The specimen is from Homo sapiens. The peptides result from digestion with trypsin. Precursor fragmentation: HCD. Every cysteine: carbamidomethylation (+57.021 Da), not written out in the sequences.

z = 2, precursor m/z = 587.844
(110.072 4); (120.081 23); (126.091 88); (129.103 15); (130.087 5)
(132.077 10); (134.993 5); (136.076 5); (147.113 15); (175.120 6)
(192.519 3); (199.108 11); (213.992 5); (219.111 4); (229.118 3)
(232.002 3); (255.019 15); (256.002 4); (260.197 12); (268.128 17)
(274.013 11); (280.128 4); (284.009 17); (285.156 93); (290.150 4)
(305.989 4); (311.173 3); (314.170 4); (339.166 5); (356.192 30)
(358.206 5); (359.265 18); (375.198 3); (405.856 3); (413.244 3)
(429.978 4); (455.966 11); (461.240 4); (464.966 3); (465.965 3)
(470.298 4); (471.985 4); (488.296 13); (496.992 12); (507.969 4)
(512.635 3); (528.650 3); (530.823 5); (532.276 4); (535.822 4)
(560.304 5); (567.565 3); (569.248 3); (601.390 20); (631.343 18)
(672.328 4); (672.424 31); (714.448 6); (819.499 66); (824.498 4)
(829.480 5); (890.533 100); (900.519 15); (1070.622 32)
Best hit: [Acetyl]-NKAFALEVIK - leaning, 65%; alternatively NK[Acetyl]AFALEVIK - doubtful, 30%
Measured neutral mass: 1173.673 Da
Ions assigned, taking the likeliest candidate: 890.53 y(8), 285.16 b(2), 819.50 y(7), 672.42 y(6), 356.19 b(3), 120.08 imm. F, 601.39 y(5), 359.27 y(3), 268.13 b(2)-NH3, 129.10 y(1)-H2O, 147.11 y(1), 260.20 y(2), 130.09 y(1)-NH3, 339.17 b(3)-NH3, 470.30 y(4)-H2O, 290.15 internal-AFA, 461.24 internal-FALE, 219.11 internal-AF, 314.17 internal-ALE, 229.12 internal-EV